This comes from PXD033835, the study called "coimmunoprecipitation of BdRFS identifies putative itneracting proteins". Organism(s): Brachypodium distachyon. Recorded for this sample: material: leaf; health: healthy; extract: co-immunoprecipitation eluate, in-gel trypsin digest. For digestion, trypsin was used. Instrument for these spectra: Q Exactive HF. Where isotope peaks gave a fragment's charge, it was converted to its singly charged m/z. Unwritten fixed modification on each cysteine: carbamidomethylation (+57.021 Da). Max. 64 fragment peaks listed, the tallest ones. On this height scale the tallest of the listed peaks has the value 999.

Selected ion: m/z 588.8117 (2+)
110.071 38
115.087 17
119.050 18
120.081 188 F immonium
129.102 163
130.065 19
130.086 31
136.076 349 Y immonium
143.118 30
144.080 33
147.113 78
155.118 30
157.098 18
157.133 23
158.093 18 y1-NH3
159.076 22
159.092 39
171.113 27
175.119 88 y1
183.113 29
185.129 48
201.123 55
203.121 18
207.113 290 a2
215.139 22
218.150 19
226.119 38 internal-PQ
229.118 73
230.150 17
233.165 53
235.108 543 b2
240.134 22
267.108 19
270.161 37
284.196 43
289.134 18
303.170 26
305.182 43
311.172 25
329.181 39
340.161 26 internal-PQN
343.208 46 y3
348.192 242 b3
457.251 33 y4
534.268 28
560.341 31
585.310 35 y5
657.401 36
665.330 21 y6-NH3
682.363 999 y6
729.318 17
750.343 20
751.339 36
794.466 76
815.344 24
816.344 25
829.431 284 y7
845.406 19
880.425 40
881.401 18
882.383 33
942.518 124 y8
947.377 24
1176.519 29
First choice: AYLFPQNPAR [confident, 99%]
Modified residues: none | Formula: C55H81N15O14 | Calculated mass: 1175.6087 Da | Share of listed intensity explained: 67% | Bonds covered: 7 of 9 | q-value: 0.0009 | Protein: monodehydroascorbate reductase (NADH) (LOC100825974, I1IT00) | Position in protein: 54-63 | Protein's organism: Brachypodium distachyon | Neutral mass: 1175.609 Da